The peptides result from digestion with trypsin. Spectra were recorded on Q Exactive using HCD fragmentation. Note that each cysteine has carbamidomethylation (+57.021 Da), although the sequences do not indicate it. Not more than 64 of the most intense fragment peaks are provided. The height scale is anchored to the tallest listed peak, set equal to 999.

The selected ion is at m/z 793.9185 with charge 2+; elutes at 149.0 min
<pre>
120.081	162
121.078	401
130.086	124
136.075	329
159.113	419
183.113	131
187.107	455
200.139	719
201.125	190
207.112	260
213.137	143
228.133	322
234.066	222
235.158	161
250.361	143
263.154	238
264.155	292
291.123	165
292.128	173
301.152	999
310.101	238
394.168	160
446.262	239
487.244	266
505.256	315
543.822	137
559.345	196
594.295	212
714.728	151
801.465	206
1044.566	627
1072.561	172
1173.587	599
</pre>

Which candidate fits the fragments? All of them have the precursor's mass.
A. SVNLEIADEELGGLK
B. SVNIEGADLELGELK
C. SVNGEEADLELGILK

B, which is SVNIEGADLELGELK. b and y ion matches: 4 for A, 7 for B and 2 for C.

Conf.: 0.99
Ions assigned: 446.262 = y4; 559.345 = y5; 801.465 = y7; 1044.566 = y10; 1173.587 = y11; 187.107 = b2; 301.152 = b3; 130.086 = y1-NH3; 159.113 = a2; 200.139 = internal NI-CO; 228.133 = internal NI